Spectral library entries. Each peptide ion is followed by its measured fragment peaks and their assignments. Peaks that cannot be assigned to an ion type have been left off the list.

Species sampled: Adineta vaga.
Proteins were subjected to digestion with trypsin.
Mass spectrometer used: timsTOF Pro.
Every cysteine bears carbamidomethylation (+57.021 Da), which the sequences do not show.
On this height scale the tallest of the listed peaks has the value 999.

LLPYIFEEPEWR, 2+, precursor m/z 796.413
361.200 | 61 <y2>
374.208 | 198 <LPY internal>
487.292 | 111 <b4>
587.295 | 406 <y4>
600.377 | 43 <b5>
650.316 | 122 <PYIFE internal>
674.318 | 39 <y10-H2O²⁺>
683.327 | 999 <y10²⁺>
716.335 | 208 <y5>
779.363 | 79 <PYIFEE internal>
787.414 | 57 <p-H2O²⁺>
845.380 | 265 <y6>
992.446 | 492 <y7>
1105.534 | 176 <y8>
1268.595 | 40 <y9>
1365.644 | 68 <y10>
Estimated confidence: 0.99

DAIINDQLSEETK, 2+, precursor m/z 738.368
248.161 | 160 <y2>
300.156 | 606 <b3>
357.178 | 82 <DQL internal>
359.193 | 79 <y3-H2O>
377.202 | 93 <y3>
385.245 | 148 <a4>
413.240 | 318 <b4>
488.237 | 77 <y4-H2O>
499.288 | 85 <a5>
506.245 | 197 <y4>
510.258 | 510 <b5-NH3>
527.283 | 369 <b5>
532.250 | 69 <y9²⁺>
588.795 | 70 <y10²⁺>
593.280 | 362 <y5>
729.361 | 254 <p-H2O²⁺>
729.859 | 382 <p-NH3²⁺>
883.454 | 61 <b8>
949.447 | 869 <y8>
1045.482 | 76 <y9-H2O>
1046.469 | 130 <y9-NH3>
1063.489 | 999 <y9>
1159.555 | 77 <y10-NH3>
1176.574 | 293 <y10>
1177.575 | 330 <y10 M+1>
1228.567 | 58 <b11>
Estimated confidence: 0.99

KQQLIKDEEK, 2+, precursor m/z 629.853
239.152 | 217 <b2-H2O>
257.161 | 128 <b2>
258.144 | 106 <y2-H2O>
276.155 | 208 <y2>
405.200 | 193 <y3>
498.308 | 113 <b4>
556.798 | 102 <b9²⁺>
557.288 | 157 <y9-NH3²⁺>
565.805 | 362 <y9²⁺>
566.306 | 474 <y9²⁺ M+1>
621.343 | 999 <p-NH3²⁺>
761.406 | 480 <y6>
857.476 | 121 <y7-NH3>
874.488 | 484 <y7>
955.554 | 247 <a8>
983.553 | 172 <b8>
984.549 | 275 <y8-H2O>
985.532 | 126 <y8-NH3>
1002.547 | 743 <y8>
1112.603 | 266 <b9>
1130.610 | 262 <y9>
Estimated confidence: 0.99